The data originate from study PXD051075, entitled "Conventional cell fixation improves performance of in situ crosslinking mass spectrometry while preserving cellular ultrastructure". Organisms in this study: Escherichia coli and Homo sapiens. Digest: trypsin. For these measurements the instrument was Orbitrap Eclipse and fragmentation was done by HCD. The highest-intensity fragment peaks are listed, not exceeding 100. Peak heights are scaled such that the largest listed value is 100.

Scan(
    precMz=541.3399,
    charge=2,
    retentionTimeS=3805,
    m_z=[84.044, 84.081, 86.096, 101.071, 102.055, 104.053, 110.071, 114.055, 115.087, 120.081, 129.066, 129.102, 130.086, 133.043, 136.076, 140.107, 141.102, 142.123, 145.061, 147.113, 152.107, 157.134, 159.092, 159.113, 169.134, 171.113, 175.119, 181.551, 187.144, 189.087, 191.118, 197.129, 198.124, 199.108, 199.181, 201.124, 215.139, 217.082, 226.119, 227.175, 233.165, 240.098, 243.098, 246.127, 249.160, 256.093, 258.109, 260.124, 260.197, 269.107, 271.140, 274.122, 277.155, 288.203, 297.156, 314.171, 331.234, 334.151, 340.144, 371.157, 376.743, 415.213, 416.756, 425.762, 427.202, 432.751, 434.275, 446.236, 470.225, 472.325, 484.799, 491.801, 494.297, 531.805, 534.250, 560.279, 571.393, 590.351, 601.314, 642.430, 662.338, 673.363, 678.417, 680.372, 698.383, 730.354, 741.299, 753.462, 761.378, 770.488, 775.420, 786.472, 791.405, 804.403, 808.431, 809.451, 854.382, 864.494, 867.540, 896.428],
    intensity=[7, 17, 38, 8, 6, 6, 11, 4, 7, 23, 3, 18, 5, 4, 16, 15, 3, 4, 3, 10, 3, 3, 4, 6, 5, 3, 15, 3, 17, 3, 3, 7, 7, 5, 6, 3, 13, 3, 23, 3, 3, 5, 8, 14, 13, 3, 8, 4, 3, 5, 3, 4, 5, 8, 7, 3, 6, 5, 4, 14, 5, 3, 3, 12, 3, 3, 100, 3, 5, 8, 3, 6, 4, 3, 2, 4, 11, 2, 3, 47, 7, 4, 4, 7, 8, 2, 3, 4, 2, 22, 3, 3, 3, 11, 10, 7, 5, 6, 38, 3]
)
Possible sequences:
1. LTPQAVK(+56.03)IR (confidence 0.90)
PTMs: propionylation on K7; Intensity explained: 47%; Backbone bonds with an ion: 8 of 8; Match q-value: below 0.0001; Precursor neutral mass: 1080.665 Da; Residues the ladder does not order: none
Matched peaks: 175.119 y1 | 288.203 y2 | 472.325 y3 | 571.393 y4 | 642.430 y5 | 770.488 y6 | 867.540 y7 | 434.275 y7++ | 484.799 y8++ | 215.139 b2 | 753.462 y6-NH3 | 425.762 y7-NH3++ | 197.129 b2-H2O | 187.144 a2 | 171.113 internal AV | 198.124 internal PQ-CO | 199.108 internal TP | 226.119 internal PQ | 297.156 internal PQA | 84.044 Imm-Q-NH3 | 86.096 Imm-L/I | 101.071 Imm-Q